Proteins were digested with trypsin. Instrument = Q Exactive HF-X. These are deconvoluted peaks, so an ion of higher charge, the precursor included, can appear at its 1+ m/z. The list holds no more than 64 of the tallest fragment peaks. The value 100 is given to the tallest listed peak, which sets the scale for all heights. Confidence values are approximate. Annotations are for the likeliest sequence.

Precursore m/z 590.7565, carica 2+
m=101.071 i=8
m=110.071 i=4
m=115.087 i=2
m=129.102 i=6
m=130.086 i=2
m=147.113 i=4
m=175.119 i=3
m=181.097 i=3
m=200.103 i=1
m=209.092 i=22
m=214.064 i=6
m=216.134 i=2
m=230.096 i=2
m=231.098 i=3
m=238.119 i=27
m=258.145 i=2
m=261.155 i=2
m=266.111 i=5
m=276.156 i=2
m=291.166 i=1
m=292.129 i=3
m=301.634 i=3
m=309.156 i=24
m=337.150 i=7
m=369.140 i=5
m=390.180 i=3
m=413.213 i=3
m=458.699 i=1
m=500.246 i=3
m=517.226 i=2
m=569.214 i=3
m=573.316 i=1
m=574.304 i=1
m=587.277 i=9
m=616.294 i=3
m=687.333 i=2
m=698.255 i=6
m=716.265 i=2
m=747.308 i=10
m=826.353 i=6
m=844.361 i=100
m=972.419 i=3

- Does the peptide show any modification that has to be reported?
  Yes, it has cyclisation to pyroglutamate on the N-terminus and carbamidomethylation on C6.

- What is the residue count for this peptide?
  Number of residues: 11.

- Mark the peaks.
  y1 +K (147.113), y2 +E (276.156), y3 +H (413.213), y4 +S (500.246), y5 +S (587.277), y6 +C[Carbamidomethyl] (747.308), y7 +P (844.361), y9 +GA (972.419), b2 +[Gln->pyro-Glu]-QP (209.092), b3 +G (266.111), b4 +A (337.150), y1-H2O (129.102), y1-NH3 (130.086), y2-H2O (258.145), y7-H2O (826.353), a2 (181.097), a3 (238.119), a4 (309.156), internal PC[Carbamidomethyl]SSH (569.214), internal PC[Carbamidomethyl]SSHE (698.255), immonium Q (101.071), immonium H (110.071)

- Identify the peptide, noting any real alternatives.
  [Gln->pyro-Glu]-QPGAPC[Carbamidomethyl]SSHEK
Confidence in the match: secure, 99%

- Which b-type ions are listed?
  b2, b3 and b4.

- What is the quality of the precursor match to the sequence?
  Against the calculated m/z of 590.7562, the error is +0.5 ppm.

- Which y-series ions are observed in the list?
  y1, y2, y3, y4, y5, y6, y7 and y9.